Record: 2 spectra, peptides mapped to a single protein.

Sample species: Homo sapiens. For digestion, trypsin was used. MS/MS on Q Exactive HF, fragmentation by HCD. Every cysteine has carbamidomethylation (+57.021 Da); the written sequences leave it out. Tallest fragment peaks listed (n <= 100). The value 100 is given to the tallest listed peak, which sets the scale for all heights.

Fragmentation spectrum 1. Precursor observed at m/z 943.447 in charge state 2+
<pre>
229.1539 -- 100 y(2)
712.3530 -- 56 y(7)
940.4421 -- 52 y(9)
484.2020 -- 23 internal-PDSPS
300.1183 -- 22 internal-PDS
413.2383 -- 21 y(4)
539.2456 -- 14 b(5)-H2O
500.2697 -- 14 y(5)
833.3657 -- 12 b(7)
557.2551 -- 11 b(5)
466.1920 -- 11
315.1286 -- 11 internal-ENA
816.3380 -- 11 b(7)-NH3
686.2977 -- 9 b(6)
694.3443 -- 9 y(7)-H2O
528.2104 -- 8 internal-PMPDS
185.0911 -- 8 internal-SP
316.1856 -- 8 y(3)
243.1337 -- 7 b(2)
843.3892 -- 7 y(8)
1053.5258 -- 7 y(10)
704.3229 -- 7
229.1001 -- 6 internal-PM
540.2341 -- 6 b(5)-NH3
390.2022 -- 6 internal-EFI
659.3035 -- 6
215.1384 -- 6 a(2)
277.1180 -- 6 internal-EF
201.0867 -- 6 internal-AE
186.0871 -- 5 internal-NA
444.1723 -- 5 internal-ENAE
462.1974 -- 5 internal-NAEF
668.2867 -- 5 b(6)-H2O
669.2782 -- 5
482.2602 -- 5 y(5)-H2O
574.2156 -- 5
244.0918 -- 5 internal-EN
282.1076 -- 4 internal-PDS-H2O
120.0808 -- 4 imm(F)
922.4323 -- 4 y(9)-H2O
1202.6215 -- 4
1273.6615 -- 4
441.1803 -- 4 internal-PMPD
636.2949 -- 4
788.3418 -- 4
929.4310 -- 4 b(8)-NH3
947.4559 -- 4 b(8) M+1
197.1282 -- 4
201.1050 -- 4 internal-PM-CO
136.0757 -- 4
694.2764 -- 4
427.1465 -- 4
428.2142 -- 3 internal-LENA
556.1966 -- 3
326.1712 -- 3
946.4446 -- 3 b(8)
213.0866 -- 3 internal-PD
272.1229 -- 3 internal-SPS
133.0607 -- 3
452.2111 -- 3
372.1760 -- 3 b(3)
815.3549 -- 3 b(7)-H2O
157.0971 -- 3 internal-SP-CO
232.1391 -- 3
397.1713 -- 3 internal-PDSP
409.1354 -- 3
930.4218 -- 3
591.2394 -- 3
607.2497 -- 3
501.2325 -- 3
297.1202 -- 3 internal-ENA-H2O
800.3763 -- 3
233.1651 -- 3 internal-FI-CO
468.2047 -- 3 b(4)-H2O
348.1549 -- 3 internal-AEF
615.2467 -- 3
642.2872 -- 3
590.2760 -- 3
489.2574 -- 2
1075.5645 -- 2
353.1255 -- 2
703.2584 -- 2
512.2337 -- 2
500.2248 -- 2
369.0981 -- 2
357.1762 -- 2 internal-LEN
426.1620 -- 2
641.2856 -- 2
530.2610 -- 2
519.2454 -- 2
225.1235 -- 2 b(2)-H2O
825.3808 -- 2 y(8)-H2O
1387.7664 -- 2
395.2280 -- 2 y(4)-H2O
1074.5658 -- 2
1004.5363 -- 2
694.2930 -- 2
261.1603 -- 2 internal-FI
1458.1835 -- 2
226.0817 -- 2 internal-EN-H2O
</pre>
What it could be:
  ELENAEFIPMPDSPSPL, firm, 99%

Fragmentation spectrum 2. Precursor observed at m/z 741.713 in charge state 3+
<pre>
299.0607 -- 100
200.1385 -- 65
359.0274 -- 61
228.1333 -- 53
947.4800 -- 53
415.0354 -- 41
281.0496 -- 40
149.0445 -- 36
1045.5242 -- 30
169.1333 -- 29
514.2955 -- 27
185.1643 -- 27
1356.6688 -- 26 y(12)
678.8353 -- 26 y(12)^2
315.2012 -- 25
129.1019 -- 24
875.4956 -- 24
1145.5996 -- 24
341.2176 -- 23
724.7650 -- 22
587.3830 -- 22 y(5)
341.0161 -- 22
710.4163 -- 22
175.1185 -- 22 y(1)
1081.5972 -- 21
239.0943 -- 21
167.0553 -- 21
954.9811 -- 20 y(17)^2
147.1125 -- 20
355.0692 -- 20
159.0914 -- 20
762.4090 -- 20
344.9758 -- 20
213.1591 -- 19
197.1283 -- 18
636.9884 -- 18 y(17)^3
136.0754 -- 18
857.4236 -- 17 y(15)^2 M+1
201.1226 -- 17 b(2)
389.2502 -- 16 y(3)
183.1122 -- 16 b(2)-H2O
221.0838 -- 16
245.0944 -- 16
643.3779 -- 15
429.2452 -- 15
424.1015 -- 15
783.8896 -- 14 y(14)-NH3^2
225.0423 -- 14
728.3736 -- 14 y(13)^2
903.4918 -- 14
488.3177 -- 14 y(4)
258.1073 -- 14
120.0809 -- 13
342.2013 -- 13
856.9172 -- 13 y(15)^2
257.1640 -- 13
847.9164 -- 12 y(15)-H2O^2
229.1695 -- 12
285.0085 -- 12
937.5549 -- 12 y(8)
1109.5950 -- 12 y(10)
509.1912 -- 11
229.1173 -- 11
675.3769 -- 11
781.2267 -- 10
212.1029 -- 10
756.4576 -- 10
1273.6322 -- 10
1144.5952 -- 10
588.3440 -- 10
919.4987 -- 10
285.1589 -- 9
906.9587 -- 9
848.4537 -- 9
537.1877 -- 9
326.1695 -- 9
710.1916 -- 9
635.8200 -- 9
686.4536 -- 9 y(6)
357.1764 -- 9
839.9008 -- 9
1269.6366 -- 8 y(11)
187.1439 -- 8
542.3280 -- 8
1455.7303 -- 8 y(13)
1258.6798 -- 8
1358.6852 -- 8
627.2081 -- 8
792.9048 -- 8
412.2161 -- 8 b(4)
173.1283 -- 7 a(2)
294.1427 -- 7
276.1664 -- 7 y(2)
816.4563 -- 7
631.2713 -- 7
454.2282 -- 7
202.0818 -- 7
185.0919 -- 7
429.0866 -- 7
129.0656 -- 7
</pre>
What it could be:
  LSNPVEQVSCGDNHVVVLTR, firm, 99%

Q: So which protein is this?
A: Serine/threonine-protein kinase Nek9 (NEK9, Q8TD19).

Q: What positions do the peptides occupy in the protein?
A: LSNPVEQVSCGDNHVVVLTR (478-497), ELENAEFIPMPDSPSPL (815-831).

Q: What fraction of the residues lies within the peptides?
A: 37 of 979 residues; coverage 4%.